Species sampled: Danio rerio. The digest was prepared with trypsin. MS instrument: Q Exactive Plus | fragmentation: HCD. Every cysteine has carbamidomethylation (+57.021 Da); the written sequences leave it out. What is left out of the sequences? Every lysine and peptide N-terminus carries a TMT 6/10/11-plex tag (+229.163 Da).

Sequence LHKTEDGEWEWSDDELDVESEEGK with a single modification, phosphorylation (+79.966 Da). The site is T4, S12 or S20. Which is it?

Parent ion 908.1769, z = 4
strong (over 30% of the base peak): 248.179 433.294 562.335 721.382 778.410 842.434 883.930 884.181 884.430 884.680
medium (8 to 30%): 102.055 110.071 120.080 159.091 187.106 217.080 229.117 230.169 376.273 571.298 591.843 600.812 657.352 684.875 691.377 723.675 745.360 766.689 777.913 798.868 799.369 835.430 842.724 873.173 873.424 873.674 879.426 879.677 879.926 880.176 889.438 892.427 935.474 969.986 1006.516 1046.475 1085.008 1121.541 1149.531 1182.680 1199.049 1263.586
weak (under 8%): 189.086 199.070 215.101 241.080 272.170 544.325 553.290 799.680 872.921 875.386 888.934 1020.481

The modification is assigned to S12: LHKTEDGEWEWS[+79.9663]DDELDVESEEGK. Ion(s) b8 2+ at 684.875, b9 2+ at 777.913 and b10 2+ at 842.434: match for S12, no match for T4. Ion(s) y5 at 778.410, y7 at 1006.516 and y8 at 1121.541: match for S12, no match for S20.

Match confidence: 99%
Marked peaks: 102.055 imm. E; 110.071 imm. H; 159.091 imm. W; 187.106 int. DV-CO; 189.086 int. ES-CO; 199.070 int. ES-H2O; 215.101 int. DV; 217.080 int. ES; 229.117 int. LD; 230.169 intact tag; 376.273 y1; 433.294 y2; 544.325 y3-H2O; 562.335 y3; 591.843 b6 2+; 684.875 b8 2+; 691.377 y4; 777.913 b9 2+; 778.410 y5; 842.434 b10 2+; 875.386 b17 3+; 889.438 y6-H2O; 935.474 b11 2+; 969.986 b12-H3PO4 2+; 1006.516 y7; 1085.008 b14-H3PO4 2+; 1121.541 y8; 1149.531 b15-H3PO4 2+; 1182.680 b6; 1263.586 b17-H3PO4 2+